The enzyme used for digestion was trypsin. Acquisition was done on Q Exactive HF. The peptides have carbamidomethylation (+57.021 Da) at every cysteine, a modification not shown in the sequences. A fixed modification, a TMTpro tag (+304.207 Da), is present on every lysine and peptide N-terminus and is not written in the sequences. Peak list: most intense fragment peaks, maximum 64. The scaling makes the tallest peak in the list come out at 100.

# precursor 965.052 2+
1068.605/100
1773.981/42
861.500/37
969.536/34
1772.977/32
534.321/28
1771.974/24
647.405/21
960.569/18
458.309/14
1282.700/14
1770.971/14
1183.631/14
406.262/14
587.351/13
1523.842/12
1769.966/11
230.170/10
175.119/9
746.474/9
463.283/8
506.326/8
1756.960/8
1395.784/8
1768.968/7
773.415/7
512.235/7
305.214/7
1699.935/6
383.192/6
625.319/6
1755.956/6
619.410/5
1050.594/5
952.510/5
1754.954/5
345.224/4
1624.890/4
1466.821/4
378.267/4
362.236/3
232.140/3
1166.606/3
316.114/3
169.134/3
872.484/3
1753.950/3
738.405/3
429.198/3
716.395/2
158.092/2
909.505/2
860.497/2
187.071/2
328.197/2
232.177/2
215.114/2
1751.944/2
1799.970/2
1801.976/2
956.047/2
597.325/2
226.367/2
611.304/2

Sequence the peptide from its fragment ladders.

For the precursor at m/z 965.052 in charge state 2+, the neutral mass is 1928.089 Da.

y series read C-terminus first; origin at water plus a proton (19.018):
y1 175.119: +156.101 = R
y2 232.140: +57.021 = G
y3 345.224: +113.084 = L/I
y4 458.309: +113.085 = L/I
y5 587.351: +129.042 = E
y6 716.395: +129.044 = E
y7 773.415: +57.020 = G
y8 872.484: +99.069 = V
y9 969.536: +97.052 = P
y10 1068.605: +99.069 = V
y11 1183.631: +115.026 = D
y12 1282.700: +99.069 = V
y13 1395.784: +113.084 = L/I
y14 1466.821: +71.037 = A
y15 1523.842: +57.021 = G
Step from the final y ion to the whole peptide (MH+): 405.25 = T with the terminal +304.21

b fragments, read from the N-terminus, starting with one proton (1.007):
b1 406.262: +405.255 = T with the terminal +304.21
b2 463.283: +57.021 = G
b3 534.321: +71.038 = A
b4 647.405: +113.084 = L/I
b5 746.474: +99.069 = V
b6 861.500: +115.026 = D
b7 960.569: +99.069 = V

Record: peptide TGAIVDVPVGEELLGR, matched; mass 1928.090 Da, calculated. The masses do not tell L from I, so that choice is not read from the ladders.

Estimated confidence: confident
Identified fragments:
y10	1068.605
b6	861.500
y9	969.536
b3	534.321
b4	647.405
b7	960.569
y4	458.309
y12	1282.700
y11	1183.631
b1	406.262
y5	587.351
y15	1523.842
y1	175.119
b5	746.474
b2	463.283
a3	506.326
y13	1395.784
y7	773.415
internal PVGEE	512.235
cleaved tag	305.214
internal PVGE	383.192
internal PVGEEL	625.319
a4	619.410
y10-H2O	1050.594
y9-NH3	952.510
y3	345.224
y14	1466.821
a1	378.267
y2	232.140
y11-NH3	1166.606
internal GEE	316.114
y8	872.484
internal GEEL	429.198
y6	716.395
y1-NH3	158.092
internal GE	187.071
y3-NH3	328.197
y2-NH3	215.114
precursor-H2O++	956.047